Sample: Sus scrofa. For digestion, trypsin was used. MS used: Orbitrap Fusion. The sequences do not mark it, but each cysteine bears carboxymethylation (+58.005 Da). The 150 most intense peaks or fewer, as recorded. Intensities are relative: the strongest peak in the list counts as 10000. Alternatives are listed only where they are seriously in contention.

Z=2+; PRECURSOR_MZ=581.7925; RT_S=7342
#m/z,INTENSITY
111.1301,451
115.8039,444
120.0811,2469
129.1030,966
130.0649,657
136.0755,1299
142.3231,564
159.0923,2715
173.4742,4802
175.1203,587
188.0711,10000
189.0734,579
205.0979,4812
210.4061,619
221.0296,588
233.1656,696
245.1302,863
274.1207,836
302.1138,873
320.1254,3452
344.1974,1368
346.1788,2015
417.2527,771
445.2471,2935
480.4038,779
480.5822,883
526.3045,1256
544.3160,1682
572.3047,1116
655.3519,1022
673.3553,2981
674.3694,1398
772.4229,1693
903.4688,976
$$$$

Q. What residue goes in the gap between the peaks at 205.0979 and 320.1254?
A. A gap of 115.0275 fits aspartate (D), residue mass 115.0269.

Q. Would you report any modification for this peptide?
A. No, nothing to report.

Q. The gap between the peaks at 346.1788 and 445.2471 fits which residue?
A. gap=99.0683; residue=valine (V); residue mass=99.0684

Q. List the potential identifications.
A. TPFVVEVADW
P(correct): 0.99

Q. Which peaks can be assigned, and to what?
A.
ion	m/z
immonium F	120.0811
immonium W	159.0923
y1	205.0979
internal PF	245.1302
y2-H2O	302.1138
y2	320.1254
internal PFV	344.1974
b3	346.1788
a4	417.2527
b4	445.2471
b5-H2O	526.3045
b5	544.3160
b6-H2O	655.3519
b6	673.3553
b7	772.4229